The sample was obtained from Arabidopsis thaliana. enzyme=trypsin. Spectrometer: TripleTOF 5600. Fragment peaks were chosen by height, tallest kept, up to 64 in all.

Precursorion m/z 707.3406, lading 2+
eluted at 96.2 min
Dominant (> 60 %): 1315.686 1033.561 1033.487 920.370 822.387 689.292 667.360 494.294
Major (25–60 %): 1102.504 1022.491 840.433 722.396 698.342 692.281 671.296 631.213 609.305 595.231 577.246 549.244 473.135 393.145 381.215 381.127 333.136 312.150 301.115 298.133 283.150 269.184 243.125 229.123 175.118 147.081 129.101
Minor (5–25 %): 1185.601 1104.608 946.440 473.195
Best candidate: GRS(+79.97)PVDLDISFK
Confidence: fairly confident, 90%
Molecular formula: C59H97N16O22P
Calculated mass: 1412.6701 Da
Precursor error: -2.4 ppm
Measured neutral mass: 1412.667 Da
Fragment matches:
129.101	y(1)-H2O
283.150	b(3)-H3PO4
381.127	b(3)
381.215	y(3)
494.294	y(4)
577.246	b(5)
692.281	b(6)
698.342	parent-H2O++
722.396	y(6)
920.370	b(8)
1033.487	b(9)
1033.561	y(9)
1102.504	b(10)-H2O